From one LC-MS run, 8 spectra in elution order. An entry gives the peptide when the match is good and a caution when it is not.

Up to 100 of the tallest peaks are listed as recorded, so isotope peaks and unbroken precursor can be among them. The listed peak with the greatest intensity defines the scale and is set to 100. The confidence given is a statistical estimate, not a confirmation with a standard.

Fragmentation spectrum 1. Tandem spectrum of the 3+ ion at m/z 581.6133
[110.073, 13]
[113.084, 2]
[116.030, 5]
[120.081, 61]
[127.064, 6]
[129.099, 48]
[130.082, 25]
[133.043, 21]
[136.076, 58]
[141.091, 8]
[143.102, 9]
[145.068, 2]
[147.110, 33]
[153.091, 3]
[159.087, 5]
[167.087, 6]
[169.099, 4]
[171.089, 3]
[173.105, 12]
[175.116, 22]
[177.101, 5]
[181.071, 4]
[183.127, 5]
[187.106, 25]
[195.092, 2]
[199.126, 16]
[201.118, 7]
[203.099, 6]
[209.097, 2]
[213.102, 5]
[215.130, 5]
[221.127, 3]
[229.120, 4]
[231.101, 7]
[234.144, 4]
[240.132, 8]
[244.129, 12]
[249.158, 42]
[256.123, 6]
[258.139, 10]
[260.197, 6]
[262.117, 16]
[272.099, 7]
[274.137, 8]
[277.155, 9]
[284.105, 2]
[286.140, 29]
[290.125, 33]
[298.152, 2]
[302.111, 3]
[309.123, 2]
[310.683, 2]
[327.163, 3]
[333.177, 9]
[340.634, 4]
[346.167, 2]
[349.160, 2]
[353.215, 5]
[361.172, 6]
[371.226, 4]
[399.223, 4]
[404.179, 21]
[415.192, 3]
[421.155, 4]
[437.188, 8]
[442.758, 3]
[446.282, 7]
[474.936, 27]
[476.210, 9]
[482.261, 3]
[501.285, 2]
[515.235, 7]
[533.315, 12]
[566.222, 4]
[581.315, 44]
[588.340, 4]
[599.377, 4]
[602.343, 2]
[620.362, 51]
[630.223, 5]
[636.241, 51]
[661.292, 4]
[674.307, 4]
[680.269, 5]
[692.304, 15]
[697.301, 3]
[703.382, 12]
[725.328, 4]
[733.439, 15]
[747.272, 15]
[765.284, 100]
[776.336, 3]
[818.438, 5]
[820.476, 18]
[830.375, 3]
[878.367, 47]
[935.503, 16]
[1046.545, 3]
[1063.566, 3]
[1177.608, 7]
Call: YIC[+57.0215]ENQDSISSK[+58.0055]LK, 70%
Annotated peaks:
imm(Y): 136.076
y5: 620.362
a2: 249.158
y1: 147.110
imm(C(cam)): 133.043
y7: 820.476
y8: 935.503
y6: 733.439
b2: 277.155
b3: 437.188
y10: 1177.608
SSK[+58.0055] internal: 361.172
y2: 260.197
b5: 680.269
y12-NH3^2+: 725.328
b4: 566.222
y9-NH3: 1046.545
y9: 1063.566
y5-H2O: 602.343
y5^2+: 310.683

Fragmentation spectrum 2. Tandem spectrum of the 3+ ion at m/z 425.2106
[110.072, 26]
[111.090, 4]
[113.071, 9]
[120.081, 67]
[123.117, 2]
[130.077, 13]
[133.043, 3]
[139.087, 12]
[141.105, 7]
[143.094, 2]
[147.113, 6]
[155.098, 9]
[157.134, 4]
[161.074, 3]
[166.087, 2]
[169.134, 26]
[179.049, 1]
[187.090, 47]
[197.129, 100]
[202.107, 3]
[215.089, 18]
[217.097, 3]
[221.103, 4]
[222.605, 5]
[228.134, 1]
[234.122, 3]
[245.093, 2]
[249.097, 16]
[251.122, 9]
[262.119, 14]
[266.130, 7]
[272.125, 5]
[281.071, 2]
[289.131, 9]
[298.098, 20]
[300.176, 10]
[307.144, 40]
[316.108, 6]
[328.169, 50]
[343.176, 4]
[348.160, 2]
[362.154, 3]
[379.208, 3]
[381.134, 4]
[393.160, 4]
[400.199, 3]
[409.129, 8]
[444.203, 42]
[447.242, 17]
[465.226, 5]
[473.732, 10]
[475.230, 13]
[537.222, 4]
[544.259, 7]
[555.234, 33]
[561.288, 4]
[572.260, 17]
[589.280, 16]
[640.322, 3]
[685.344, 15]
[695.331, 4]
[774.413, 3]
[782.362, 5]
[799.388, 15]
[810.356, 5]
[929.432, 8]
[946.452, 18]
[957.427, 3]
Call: [+26.0157]-LGMFNIQHC[+57.0215]K, 90%
Annotated peaks:
b2: 197.129
imm(F): 120.081
b3: 328.169
y3: 444.203
y2: 307.144
y4-NH3: 555.234
a2: 169.134
imm(H): 110.072
HC[+57.0215] internal: 298.098
y7: 946.452
y4: 572.260
b5: 589.280
y6: 799.388
y5: 685.344
FN internal: 262.119
y7^2+: 473.732
a3: 300.176
y2-H2O: 289.131
y7-NH3: 929.432
y1: 147.113
y6-NH3: 782.362
y3^2+: 222.605
MFN internal: 393.160
y5^2+: 343.176
a5: 561.288
FN-CO internal: 234.122
imm(C(cam)): 133.043
IQH internal: 379.208
y6^2+: 400.199
NI internal: 228.134

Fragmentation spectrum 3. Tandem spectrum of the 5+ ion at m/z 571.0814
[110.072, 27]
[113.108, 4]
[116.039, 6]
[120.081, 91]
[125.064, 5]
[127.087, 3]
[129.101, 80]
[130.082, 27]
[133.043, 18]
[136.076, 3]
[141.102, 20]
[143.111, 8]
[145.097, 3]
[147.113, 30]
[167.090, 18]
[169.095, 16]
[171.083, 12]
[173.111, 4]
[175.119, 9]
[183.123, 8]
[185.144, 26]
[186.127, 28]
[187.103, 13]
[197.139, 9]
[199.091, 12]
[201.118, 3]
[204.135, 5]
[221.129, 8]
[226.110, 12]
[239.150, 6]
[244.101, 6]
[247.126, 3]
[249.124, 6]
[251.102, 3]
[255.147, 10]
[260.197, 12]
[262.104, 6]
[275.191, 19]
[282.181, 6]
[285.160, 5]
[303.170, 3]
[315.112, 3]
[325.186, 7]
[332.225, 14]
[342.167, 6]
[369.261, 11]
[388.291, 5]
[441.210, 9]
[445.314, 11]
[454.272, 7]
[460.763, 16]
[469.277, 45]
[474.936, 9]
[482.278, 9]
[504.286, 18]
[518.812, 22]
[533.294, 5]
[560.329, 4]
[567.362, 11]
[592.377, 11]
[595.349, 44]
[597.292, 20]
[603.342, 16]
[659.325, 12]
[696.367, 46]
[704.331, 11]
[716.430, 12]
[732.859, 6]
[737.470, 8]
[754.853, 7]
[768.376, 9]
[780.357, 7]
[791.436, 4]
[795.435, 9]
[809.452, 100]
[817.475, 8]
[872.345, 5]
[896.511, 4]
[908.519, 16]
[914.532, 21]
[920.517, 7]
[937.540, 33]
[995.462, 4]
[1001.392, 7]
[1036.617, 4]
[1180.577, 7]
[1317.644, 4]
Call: LVRPEVDVM[+15.9949]C[+57.0215]TAFHDNEETFLK[+57.0215]K, 70%
Annotated peaks:
b7: 809.452
imm(F): 120.081
y1-H2O: 129.101
b5: 595.349
y1: 147.113
imm(H): 110.072
imm(C(cam)): 133.043
b8: 908.519
y2: 332.225
y10^2+: 659.325
b3: 369.261
a5: 567.362
y3: 445.314
y4: 592.377
y12^2+: 768.376
y9: 1180.577
y11^2+: 732.859
b7-H2O: 791.436
y10: 1317.644

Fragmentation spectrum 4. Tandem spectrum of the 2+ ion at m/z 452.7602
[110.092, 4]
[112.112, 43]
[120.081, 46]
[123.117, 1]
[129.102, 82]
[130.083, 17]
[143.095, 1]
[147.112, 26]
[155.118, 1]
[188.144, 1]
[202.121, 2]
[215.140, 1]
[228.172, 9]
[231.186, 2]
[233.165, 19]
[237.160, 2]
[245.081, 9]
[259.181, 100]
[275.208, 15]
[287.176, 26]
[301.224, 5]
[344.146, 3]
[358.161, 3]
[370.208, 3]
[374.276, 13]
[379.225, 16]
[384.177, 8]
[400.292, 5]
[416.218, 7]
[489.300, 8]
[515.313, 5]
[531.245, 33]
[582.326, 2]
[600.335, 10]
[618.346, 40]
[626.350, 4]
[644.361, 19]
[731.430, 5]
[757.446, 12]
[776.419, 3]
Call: [+26.0157]-FLEDVKK, 70%
Annotated peaks:
a2: 259.181
y1-H2O: 129.102
imm(F): 120.081
y5: 618.346
b4: 531.245
b2: 287.176
y1: 147.112
y2: 275.208
y3: 374.276
y5-H2O: 600.335
VK internal: 228.172
y4: 489.300
b3: 416.218
y6: 731.430
EDV internal: 344.146
LED internal: 358.161

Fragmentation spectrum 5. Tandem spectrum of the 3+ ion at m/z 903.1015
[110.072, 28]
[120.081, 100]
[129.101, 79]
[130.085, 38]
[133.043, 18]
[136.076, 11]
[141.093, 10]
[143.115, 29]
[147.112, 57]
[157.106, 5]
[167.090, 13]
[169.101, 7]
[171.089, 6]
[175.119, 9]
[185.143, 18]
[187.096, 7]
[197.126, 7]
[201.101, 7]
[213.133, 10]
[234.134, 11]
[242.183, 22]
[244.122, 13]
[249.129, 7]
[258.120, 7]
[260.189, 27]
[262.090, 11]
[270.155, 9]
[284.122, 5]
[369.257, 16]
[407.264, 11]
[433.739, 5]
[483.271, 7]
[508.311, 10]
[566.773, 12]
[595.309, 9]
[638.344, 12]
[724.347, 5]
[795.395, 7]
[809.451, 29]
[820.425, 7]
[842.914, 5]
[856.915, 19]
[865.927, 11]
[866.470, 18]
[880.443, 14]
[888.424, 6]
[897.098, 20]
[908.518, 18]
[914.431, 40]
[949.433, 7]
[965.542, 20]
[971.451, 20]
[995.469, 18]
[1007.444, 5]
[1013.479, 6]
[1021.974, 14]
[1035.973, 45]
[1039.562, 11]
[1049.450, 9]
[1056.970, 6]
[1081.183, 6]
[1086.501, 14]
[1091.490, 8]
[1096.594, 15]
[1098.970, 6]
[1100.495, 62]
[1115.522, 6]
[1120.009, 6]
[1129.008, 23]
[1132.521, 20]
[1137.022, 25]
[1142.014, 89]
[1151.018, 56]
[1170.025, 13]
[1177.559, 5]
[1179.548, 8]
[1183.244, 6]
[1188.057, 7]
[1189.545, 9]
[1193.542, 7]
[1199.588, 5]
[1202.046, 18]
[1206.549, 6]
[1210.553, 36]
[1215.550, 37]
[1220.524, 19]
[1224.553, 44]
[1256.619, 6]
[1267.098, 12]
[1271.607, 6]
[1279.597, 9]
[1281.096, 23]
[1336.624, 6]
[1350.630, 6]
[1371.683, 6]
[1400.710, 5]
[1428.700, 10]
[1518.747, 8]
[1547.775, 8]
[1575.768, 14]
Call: LVRPEVD[+57.0215]VMC[+57.0215]TAFHDNEETFLK, 65%
Annotated peaks:
imm(F): 120.081
b19-H2O^2+: 1142.014
y1-H2O: 129.101
b18^2+: 1100.495
y1: 147.112
b19^2+: 1151.018
b17^2+: 1035.973
b20^2+: 1224.553
b15^2+: 914.431
y1-NH3: 130.085
b20-H2O^2+: 1215.550
imm(H): 110.072
b21^2+: 1281.096
prec-H2O^3+: 897.098
b8: 965.542
b16^2+: 971.451
y9: 1132.521
b14^2+: 856.915
y8: 995.469
imm(C(cam)): 133.043
b7: 866.470
b3: 369.257
b9: 1096.594
b13: 1575.768
y7: 880.443
y19^2+: 1170.025
y9^2+: 566.773
y3: 407.264
b12: 1428.700
y4: 508.311
y10: 1279.597
b18-H2O^2+: 1091.490
a13: 1547.775
b8^2+: 483.271
y11: 1350.630
y17^2+: 1056.970
b10: 1256.619
a12: 1400.710
b7^2+: 433.739
y16^2+: 1007.444

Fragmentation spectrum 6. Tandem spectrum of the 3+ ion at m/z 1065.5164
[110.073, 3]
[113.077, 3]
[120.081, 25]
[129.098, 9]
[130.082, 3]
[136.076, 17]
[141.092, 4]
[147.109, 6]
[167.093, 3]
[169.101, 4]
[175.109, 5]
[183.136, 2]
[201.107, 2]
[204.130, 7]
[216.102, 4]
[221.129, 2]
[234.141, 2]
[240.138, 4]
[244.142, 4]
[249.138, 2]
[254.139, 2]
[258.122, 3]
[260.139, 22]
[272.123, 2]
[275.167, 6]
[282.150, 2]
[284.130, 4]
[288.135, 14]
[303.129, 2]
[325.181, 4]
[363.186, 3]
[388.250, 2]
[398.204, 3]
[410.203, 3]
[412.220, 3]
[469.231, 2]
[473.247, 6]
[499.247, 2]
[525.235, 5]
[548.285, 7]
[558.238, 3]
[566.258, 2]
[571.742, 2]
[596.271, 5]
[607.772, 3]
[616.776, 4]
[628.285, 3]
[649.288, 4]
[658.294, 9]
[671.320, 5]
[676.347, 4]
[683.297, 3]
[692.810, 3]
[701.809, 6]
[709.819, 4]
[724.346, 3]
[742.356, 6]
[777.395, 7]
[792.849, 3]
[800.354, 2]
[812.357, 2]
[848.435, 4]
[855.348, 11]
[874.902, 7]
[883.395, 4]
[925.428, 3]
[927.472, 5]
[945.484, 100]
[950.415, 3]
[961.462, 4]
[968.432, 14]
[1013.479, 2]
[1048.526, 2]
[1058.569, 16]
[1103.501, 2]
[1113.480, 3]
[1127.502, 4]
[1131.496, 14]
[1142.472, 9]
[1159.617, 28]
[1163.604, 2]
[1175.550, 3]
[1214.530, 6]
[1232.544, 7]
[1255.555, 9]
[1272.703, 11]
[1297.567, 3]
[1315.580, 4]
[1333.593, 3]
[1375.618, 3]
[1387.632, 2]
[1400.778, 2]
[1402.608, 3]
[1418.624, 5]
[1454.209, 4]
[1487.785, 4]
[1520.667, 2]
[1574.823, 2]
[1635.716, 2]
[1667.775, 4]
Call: [+26.0157]-NFPPSQDASGDLYTTSSQLTLPATQC[+57.0215]LAGK, 85%
Annotated peaks:
y9: 945.484
y11: 1159.617
imm(F): 120.081
a2: 260.139
imm(Y): 136.076
y10: 1058.569
b2: 288.135
y12: 1272.703
b11: 1142.472
b12: 1255.555
y7: 777.395
y2: 204.130
y5: 548.285
y9^2+: 473.247
y3: 275.167
y9-H2O: 927.472
b13: 1418.624
PPSQDA internal: 596.271
PATQC[+57.0215]L internal: 671.320
y28^2+: 1454.209
b8: 883.395
y6: 676.347
y8: 848.435
y14: 1487.785
PATQ internal: 398.204
PATQC[+57.0215] internal: 558.238
PPSQ internal: 410.203
y4: 388.250
y15: 1574.823
y13: 1400.778
b7: 812.357
SSQ internal: 303.129

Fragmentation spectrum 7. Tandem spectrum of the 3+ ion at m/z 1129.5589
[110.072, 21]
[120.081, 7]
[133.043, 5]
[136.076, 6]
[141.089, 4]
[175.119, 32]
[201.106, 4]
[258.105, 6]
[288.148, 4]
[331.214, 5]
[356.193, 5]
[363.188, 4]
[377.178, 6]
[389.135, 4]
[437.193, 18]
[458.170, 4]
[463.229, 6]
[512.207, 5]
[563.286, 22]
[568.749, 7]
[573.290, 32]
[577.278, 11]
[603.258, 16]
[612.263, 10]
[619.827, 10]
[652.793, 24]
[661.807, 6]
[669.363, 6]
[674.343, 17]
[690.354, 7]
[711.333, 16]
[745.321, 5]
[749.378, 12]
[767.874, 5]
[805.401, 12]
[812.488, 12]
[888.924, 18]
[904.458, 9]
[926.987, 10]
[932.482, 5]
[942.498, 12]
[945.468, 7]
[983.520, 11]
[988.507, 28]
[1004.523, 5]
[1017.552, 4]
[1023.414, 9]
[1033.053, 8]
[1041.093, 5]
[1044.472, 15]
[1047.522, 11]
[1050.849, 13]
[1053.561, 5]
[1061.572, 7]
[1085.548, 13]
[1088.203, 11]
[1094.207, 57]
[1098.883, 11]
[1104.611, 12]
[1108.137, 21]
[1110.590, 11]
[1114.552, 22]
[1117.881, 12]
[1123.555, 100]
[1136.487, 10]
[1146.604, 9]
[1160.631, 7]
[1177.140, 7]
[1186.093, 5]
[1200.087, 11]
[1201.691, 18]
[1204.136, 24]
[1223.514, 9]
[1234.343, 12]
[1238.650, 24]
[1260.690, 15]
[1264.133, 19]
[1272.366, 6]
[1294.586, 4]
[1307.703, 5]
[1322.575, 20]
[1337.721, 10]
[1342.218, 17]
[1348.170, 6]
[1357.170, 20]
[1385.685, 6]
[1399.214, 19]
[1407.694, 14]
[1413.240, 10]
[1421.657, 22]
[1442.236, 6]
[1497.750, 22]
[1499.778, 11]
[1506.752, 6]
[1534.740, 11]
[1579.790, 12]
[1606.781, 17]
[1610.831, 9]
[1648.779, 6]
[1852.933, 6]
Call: RMPC[+57.0215]AEDYLSVVLNQLC[+57.0215]VLHEK[+57.0215]TPVSDR, 60%; or RMPC[+57.0215]AEDYLSVVLNQLC[+57.0215]VLHE[+57.0215]KTPVSDR, 15%
Too few site-determining ions to place the modification firmly.
Annotated peaks under the best match:
prec-H2O^3+: 1123.555
y1: 175.119
y8: 988.507
y10: 1238.650
b11-H2O^2+: 652.793
y9^2+: 563.286
y12: 1497.750
b12: 1421.657
imm(H): 110.072
b11: 1322.575
b22^2+: 1357.170
b15^2+: 888.924
y6: 674.343
b27^2+: 1606.781
b12^2+: 711.333
b10-H2O^2+: 603.258
b23^2+: 1407.694
y12^2+: 749.378
b20^2+: 1200.087
b13: 1534.740
y16^2+: 983.520
y10^2+: 619.827
y11: 1337.721
b9: 1136.487
b10^2+: 612.263
b10: 1223.514
y13: 1610.831
b8: 1023.414
y17^2+: 1033.053
b16^2+: 945.468
b9^2+: 568.749
b14: 1648.779
y3: 377.178
imm(Y): 136.076
b22-H2O^2+: 1348.170
y11^2+: 669.363
y15: 1852.933
a13: 1506.752
LNQ internal: 356.193
imm(C(cam)): 133.043
b13^2+: 767.874
b8^2+: 512.207
a11: 1294.586
b2: 288.148
MPC[+57.0215] internal: 389.135
PC[+57.0215]AE internal: 458.170

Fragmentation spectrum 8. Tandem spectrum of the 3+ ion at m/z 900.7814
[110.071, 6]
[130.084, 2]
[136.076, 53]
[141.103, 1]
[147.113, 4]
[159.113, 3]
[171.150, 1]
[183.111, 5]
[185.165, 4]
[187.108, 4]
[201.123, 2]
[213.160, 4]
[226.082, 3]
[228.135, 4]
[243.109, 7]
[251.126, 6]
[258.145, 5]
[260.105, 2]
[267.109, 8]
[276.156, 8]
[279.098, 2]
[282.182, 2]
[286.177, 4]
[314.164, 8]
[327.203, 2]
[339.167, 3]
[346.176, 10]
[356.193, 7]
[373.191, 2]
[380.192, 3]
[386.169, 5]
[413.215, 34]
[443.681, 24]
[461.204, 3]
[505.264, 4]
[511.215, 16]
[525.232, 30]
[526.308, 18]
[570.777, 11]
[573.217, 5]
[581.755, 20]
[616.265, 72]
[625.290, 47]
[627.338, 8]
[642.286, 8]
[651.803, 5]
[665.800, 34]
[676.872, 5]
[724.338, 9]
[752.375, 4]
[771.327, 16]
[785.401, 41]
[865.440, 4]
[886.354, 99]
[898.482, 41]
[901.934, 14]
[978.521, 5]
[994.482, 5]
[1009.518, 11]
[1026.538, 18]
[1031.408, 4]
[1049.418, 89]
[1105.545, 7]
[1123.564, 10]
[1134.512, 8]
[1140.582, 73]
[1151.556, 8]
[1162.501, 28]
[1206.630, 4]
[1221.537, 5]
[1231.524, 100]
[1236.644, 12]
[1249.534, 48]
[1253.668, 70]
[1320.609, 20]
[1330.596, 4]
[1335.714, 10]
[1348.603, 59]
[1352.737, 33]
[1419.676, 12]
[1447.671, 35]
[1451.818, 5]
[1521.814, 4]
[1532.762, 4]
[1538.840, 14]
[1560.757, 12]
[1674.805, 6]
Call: [+26.0157]-RMPC[+57.0215]AEDYLSVVLNQLC[+57.0215]VLHEK, 75%
Annotated peaks:
b10-H2O: 1231.524
b7: 886.354
b8: 1049.418
y9: 1140.582
b10-H2O^2+: 616.265
y10: 1253.668
b11: 1348.603
imm(Y): 136.076
b10: 1249.534
y7: 898.482
y6: 785.401
b12: 1447.671
y3: 413.215
b11-H2O^2+: 665.800
y11: 1352.737
b9: 1162.501
b7^2+: 443.681
b9^2+: 581.755
a11: 1320.609
y8: 1026.538
b6: 771.327
y13: 1538.840
b13: 1560.757
a12: 1419.676
y10-NH3: 1236.644
y8-NH3: 1009.518
y9-NH3: 1123.564
y11-NH3: 1335.714
b12^2+: 724.338
b2: 314.164
a9: 1134.512
y10^2+: 627.338
y2: 276.156
b5: 642.286
HE internal: 267.109
NQ internal: 243.109
LNQ internal: 356.193
b14: 1674.805
imm(H): 110.071
LS-H2O internal: 183.111
b6^2+: 386.169
y2-H2O: 258.145
y11^2+: 676.872
a10: 1221.537
y13-NH3: 1521.814
SVV internal: 286.177
a13: 1532.762
b11-H2O: 1330.596
y8-NH3^2+: 505.264
SV internal: 187.108
LN internal: 228.135
y1: 147.113
VL-CO internal: 185.165
VL internal: 213.160
b8-H2O: 1031.408
LHE internal: 380.192
SV-CO internal: 159.113
DY internal: 279.098
y1-NH3: 130.084
VLN internal: 327.203
LS internal: 201.123
LC[+57.0215]V internal: 373.191
C[+57.0215]V internal: 260.105

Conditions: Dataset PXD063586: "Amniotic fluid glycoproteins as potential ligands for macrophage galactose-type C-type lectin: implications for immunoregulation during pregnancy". Sample source (organism): Homo sapiens. Conditions of this sample: material: amniotic fluid. Protein cleavage by trypsin. Spectra were acquired on Orbitrap Exploris 480.